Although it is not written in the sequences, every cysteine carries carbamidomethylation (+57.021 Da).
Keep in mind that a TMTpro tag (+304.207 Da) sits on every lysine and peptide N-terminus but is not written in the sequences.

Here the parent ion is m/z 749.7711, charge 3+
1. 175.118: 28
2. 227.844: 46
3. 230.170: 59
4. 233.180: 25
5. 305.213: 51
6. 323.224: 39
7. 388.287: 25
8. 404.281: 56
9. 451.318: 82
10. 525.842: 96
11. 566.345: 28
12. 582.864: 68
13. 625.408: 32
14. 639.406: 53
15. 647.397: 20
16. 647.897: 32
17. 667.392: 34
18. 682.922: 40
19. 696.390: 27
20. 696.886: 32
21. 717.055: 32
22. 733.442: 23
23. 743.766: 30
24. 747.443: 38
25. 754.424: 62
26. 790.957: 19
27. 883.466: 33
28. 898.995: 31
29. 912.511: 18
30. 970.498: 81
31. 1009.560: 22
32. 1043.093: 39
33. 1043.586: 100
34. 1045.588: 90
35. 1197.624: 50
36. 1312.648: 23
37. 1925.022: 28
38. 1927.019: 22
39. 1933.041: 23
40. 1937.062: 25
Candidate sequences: {"VKVDNISESTDK": "high, 99%"}
PTMs: only the fixed ones
Calculated mass: 2246.2940 Da
Precursor error: -1.1 ppm
Explained intensity: 53%
Backbone bonds with an ion: 10 of 11
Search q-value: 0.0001
From protein: PHD finger protein 3 (PHF3, Q92576)
Protein positions: 1525-1536
Peaks accounted for: 451.318 (y1) | 566.345 (y2) | 667.392 (y3) | 754.424 (y4) | 883.466 (y5) | 970.498 (y6) | 1197.624 (y8) | 1312.648 (y9) | 404.281 (b1) | 525.842 (b4^2) | 582.864 (b5^2) | 639.406 (b6^2) | 682.922 (b7^2) | 747.443 (b8^2) | 790.957 (b9^2) | 898.995 (b11^2) | 743.766 (precursor-H2O^3) | 305.213 (whole tag)

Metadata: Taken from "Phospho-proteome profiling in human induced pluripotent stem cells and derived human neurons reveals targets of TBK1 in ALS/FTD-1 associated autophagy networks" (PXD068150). The biological material was derived from Homo sapiens. Digestion: trypsin. The fragmentation method was HCD.